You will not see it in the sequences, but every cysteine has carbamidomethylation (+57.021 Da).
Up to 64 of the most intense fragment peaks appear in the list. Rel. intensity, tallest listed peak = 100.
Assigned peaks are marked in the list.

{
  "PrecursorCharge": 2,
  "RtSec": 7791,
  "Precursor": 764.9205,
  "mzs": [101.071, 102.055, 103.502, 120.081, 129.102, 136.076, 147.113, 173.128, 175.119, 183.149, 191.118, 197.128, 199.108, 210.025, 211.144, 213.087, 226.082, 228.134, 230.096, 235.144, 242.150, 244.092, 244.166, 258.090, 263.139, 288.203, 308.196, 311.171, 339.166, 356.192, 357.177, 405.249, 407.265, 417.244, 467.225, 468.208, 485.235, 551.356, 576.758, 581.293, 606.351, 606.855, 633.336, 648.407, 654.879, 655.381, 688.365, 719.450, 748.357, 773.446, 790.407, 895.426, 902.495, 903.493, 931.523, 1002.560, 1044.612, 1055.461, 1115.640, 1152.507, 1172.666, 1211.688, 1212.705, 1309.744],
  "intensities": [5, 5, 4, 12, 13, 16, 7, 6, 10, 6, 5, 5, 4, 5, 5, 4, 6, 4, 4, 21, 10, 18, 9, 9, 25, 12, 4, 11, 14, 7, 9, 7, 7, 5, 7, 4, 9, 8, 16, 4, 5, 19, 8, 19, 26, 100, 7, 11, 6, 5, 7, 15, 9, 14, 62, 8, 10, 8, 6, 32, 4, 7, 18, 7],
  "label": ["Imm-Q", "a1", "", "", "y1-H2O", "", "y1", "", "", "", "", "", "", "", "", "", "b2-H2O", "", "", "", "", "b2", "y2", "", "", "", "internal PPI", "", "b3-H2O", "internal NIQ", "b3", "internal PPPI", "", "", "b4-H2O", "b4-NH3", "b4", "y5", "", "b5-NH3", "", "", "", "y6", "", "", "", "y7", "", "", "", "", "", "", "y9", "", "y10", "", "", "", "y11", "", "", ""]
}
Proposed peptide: ENIQIPDAPPPIPK [99%]
Theoretical neutral mass: 1527.8297 Da; Mass error: -2.1 ppm; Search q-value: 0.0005; Protein match: Engulfment and cell motility protein 1 (ELMO1, Q92556); Species: Homo sapiens; Order not shown by the fragments: E1-N2, P6-D7, P10-I12

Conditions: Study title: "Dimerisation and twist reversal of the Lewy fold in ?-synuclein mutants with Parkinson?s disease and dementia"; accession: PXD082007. Sample: Homo sapiens. Sample details: material: brain; extract: sarkosyl-insoluble fraction; clinical group: Parkinson's disease; method: label-free LC-MS/MS, Q Exactive Plus. For digestion, trypsin was used. The fragmentation method was HCD.